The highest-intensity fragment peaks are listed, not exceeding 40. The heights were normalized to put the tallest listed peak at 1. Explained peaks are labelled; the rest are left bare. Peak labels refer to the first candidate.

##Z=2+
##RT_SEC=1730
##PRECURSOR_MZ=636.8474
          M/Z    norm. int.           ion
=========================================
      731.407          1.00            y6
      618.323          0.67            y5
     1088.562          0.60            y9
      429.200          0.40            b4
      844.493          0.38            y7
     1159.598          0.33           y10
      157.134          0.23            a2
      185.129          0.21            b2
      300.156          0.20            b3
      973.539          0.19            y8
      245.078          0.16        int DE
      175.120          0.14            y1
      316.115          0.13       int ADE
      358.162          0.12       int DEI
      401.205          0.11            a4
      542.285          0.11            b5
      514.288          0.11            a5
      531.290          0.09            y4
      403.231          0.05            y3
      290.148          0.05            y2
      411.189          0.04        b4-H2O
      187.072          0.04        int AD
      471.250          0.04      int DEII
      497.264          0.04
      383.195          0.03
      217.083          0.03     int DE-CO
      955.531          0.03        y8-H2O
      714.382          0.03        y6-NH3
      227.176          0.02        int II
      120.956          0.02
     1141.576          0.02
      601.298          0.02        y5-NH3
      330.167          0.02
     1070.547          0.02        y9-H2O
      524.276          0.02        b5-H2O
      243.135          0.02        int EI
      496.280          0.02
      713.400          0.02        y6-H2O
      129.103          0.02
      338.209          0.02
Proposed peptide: IADEIISQIDR
Estimated probability: 99%
PTMs: none; Formula: C54H93N15O20; Calculated monoisotopic mass: 1271.6721 Da; Precursor error: +6.4 ppm; Bond coverage: 10 of 10; Protein: Sensory box protein (DVU_2590, Q728L3); Residues: 212-222; Organism: Nitratidesulfovibrio vulgaris; Measured neutral mass: 1271.680 Da; Order taken from the database: none

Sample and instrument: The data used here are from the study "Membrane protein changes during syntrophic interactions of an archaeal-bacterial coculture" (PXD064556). Species listed for the study: Nitratidesulfovibrio vulgaris str. Hildenborough and Methanococcus maripaludis S2. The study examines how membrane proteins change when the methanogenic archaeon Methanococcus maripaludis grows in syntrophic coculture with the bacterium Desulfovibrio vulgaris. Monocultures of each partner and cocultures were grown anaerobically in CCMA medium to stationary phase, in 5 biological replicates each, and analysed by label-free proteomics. Sample details: material: whole cells; medium: CCMA medium, anaerobic, 37 °C; time: stationary phase. The digestion used trypsin. MS2 spectra: HCD, acquired on Orbitrap Exploris 480.